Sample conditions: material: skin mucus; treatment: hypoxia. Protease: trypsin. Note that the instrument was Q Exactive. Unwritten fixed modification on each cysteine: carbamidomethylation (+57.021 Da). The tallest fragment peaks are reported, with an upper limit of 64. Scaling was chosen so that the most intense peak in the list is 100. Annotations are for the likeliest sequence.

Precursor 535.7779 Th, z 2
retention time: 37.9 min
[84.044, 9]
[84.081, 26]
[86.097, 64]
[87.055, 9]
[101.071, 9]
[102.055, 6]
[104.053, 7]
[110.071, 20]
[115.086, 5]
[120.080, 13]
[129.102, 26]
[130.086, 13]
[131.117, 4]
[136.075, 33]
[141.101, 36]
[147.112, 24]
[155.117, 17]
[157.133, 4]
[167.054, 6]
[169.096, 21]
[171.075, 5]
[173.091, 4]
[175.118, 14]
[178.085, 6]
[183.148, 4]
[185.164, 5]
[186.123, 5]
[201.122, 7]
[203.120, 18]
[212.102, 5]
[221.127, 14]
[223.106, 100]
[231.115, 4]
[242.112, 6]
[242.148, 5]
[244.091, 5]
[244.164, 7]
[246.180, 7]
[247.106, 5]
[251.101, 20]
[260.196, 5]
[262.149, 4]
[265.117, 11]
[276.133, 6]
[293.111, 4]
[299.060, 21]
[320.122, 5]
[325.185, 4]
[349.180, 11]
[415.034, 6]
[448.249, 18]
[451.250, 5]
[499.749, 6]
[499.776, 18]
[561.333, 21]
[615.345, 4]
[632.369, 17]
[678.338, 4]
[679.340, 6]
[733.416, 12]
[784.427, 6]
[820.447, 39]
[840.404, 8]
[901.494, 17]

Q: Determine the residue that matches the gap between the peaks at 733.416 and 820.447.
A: Spacing 87.031 -> serine (S), residue mass 87.032.

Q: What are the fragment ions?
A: {"y1 +R": 175.118, "y2 +S": 262.149, "y3 +S": 349.180, "y4 +V": 448.249, "y5 +L": 561.333, "y6 +A": 632.369, "y7 +T": 733.416, "y8 +S": 820.447, "b2 +SY": 251.101, "y6-NH3": 615.345, "b3-H2O": 320.122, "a2": 223.106, "internal-TA": 173.091, "imm L/I": 86.097, "imm Y": 136.075}

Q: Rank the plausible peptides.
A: SYSTALVSSR
Chance of being right: 99%